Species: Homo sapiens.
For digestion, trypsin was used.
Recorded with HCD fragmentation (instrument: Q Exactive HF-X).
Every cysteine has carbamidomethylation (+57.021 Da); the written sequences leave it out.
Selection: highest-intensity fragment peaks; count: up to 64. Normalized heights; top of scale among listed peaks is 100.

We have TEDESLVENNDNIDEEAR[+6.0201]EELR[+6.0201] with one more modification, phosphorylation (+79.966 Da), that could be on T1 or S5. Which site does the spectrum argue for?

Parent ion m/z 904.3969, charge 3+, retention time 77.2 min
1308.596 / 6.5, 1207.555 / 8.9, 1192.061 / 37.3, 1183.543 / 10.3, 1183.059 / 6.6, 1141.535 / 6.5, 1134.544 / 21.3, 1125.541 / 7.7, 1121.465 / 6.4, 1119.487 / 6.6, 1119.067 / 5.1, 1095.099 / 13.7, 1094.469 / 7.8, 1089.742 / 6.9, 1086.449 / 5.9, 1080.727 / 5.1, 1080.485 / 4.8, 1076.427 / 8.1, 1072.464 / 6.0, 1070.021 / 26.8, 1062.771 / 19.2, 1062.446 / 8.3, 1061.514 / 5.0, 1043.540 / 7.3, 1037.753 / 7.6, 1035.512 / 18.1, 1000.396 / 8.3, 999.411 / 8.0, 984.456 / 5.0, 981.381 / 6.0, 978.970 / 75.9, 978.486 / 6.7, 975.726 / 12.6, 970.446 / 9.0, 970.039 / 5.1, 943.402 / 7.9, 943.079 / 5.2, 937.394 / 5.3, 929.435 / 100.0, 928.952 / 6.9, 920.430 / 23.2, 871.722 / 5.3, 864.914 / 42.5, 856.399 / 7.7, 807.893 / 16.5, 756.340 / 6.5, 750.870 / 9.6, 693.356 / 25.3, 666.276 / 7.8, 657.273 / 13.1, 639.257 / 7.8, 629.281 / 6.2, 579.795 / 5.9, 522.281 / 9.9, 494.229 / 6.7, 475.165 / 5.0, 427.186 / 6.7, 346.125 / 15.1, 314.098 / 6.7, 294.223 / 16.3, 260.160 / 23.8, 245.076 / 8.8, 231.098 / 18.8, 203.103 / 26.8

The residue carrying it is S5: TEDES[+79.9663]LVENNDNIDEEAR[+6.0201]EELR[+6.0201]. The site that agrees with b2 at 231.098, b3 at 346.125 and y19²⁺ at 1183.543 is S5 and not T1.

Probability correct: 99%
Annotated peaks: {"y2": 294.22, "y8²⁺": 522.28, "y9²⁺": 579.80, "y11²⁺": 693.36, "y12²⁺": 750.87, "y13²⁺": 807.89, "y14²⁺": 864.91, "y15²⁺": 929.44, "y16²⁺": 978.97, "y17²⁺": 1035.51, "y19²⁺": 1183.54, "b2": 231.10, "b3": 346.13, "b4": 475.17, "y14-NH3²⁺": 856.40, "y15-H2O²⁺": 920.43, "y18-H3PO4²⁺": 1070.02, "y19-H3PO4²⁺": 1134.54, "y20-H3PO4²⁺": 1192.06, "b6-H3PO4": 657.27, "b7-H3PO4": 756.34, "a2": 203.10, "int(ED)": 245.08}